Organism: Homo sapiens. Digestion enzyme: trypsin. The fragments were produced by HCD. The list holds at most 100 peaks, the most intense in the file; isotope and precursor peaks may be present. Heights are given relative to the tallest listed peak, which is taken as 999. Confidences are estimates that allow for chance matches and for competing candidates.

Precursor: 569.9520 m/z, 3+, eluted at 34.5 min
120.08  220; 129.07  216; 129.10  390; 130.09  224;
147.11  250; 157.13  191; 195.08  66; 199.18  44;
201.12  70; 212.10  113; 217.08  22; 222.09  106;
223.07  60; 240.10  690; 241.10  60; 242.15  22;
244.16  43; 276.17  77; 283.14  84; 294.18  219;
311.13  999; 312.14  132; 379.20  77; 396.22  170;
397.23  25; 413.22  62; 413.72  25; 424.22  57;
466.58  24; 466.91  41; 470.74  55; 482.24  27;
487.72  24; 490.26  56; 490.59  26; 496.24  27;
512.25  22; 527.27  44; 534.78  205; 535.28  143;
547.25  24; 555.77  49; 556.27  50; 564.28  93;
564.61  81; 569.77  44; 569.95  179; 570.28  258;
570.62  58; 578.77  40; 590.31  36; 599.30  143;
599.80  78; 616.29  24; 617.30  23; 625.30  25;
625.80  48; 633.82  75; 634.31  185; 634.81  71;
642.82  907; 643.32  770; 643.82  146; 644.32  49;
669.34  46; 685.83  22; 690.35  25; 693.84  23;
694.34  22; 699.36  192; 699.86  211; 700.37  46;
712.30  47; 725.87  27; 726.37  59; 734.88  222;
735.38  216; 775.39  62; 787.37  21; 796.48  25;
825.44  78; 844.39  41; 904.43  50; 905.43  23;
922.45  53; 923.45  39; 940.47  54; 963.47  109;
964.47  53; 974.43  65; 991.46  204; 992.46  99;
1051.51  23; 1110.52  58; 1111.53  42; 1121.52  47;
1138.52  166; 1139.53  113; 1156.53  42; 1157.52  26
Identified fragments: 147.11 (y(1)) | 294.18 (y(2)) | 669.34 (y(6)) | 825.44 (y(7)) | 413.22 (y(7)++) | 940.47 (y(8)) | 470.74 (y(8)++) | 534.78 (y(9)++) | 599.30 (y(10)++) | 642.82 (y(11)++) | 699.36 (y(12)++) | 466.58 (y(12)+++) | 734.88 (y(13)++) | 490.26 (y(13)+++) | 240.10 (b(2)) | 311.13 (b(3)) | 424.22 (b(4)) | 634.31 (b(12)++) | 129.10 (y(1)-H2O) | 130.09 (y(1)-NH3) | 276.17 (y(2)-H2O) | 922.45 (y(8)-H2O) | 590.31 (y(10)-H2O++) | 633.82 (y(11)-H2O++) | 690.35 (y(12)-H2O++) | 725.87 (y(13)-H2O++) | 726.37 (y(13)-NH3++) | 222.09 (b(2)-H2O) | 223.07 (b(2)-NH3) | 625.30 (b(12)-H2O++) | 625.80 (b(12)-NH3++) | 212.10 (a(2)) | 283.14 (a(3)) | 396.22 (a(4)) | 564.28 (precursor-NH3+++) | 569.95 (precursor+++) | 201.12 (int. IS) | 217.08 (int. SE) | 120.08 (F immonium) | 241.10 (b(2) 13C) | 312.14 (b(3) 13C) | 397.23 (a(4) 13C) | 413.72 (y(7)++ 13C) | 466.91 (y(12)+++ 13C) | 490.59 (y(13)+++ 13C) | 535.28 (y(9)++ 13C) | 564.61 (precursor-NH3+++ 13C) | 570.28 (precursor+++ 13C) | 570.62 (precursor+++ 13C2) | 599.80 (y(10)++ 13C) | 634.81 (b(12)++ 13C) | 643.32 (y(11)++ 13C) | 643.82 (y(11)++ 13C2) | 644.32 (y(11)++ 13C3) | 699.86 (y(12)++ 13C) | 700.37 (y(12)++ 13C2) | 735.38 (y(13)++ 13C) | 923.45 (y(8)-H2O 13C)
First choice: (-17.03)-QQAISEKDRGNGFFK [high]
Formula: C75H114N22O24
Calculated mass: 1706.8376 Da
Share of listed intensity explained: 79%
Cleavages seen: 11 of 14
Species: Homo sapiens
Residues whose order the peaks leave open: Q1-Q2, G10-G12